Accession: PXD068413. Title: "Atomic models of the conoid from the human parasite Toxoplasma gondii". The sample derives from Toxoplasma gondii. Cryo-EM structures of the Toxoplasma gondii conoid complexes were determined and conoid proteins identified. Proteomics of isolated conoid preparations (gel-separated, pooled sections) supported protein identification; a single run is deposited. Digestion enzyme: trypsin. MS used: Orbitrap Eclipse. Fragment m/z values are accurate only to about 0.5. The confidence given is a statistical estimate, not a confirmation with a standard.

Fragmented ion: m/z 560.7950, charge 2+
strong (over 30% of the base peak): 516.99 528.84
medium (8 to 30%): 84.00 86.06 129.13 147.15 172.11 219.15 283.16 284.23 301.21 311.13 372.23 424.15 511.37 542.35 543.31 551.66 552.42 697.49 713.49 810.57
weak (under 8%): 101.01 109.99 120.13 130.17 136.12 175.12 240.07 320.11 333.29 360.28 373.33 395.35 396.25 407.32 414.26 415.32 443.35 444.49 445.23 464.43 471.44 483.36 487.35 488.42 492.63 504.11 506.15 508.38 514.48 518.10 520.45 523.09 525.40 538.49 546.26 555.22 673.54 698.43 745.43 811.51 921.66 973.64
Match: M(ox)YISVVQHK
Estimated confidence: 99%
Formula: C50H81N13O14S; Monoisotopic mass: 1119.5747 Da; Precursor error: +0.7 ppm; Share of listed intensity explained: 33%; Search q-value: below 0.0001; Residues whose order the peaks leave open: S4-V5, V6-Q7
Peaks accounted for: 147.15: y1+, 284.23: y2+, 511.37: y4+, 697.49: y6+, 810.57: y7+, 973.64: y8+, 487.35: y8++, 311.13: b2+, 424.15: b3+, 129.13: y1-H2O+, 395.35: y3-NH3+, 120.13: a1+, 283.16: a2+, 396.25: a3+, 551.66: p-H2O++, 86.06: imm(L/I), 136.12: imm(Y), 698.43: y6+ isotope, 811.51: y7+ isotope